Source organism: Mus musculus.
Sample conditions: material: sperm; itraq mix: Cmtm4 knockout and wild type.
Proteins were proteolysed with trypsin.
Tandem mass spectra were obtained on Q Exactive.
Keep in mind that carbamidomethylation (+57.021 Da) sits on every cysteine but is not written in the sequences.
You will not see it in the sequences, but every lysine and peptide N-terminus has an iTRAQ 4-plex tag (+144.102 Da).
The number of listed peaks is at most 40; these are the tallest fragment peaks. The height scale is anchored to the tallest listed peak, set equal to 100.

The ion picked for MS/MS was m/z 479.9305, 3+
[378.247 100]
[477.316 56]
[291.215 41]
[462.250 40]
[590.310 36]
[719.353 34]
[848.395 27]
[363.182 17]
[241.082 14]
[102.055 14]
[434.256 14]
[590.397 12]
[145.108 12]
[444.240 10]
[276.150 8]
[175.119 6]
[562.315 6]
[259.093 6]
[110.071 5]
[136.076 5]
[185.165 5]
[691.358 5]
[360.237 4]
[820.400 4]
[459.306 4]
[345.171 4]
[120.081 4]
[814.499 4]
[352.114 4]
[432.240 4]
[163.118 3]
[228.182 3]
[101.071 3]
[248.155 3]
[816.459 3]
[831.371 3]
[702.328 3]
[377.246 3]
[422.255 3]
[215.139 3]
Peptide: MSVQEEIVSK
Confidence: fairly high, 90%
Mods: only the fixed ones
Formula: C56[13C]6H108N14[15N]2O20S
Error: -6.4 ppm
Backbone bonds with an ion: 9 of 9
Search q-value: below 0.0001
Source protein: Cysteine-rich secretory protein 1 (Crisp1, Q03401)
Position in protein: 36-45
Precursor neutral mass: 1436.770 Da
Peak annotations: 291.215 y1+ | 378.247 y2+ | 477.316 y3+ | 590.397 y4+ | 276.150 b1+ | 363.182 b2+ | 462.250 b3+ | 590.310 b4+ | 719.353 b5+ | 848.395 b6+ | 360.237 y2-H2O+ | 459.306 y3-H2O+ | 345.171 b2-H2O+ | 444.240 b3-H2O+ | 702.328 b5-NH3+ | 831.371 b6-NH3+ | 248.155 a1+ | 434.256 a3+ | 562.315 a4+ | 691.358 a5+ | 820.400 a6+ | 241.082 internal EE-H2O | 259.093 internal EE | 101.071 Imm-Q | 102.055 Imm-E | 145.108 cleaved tag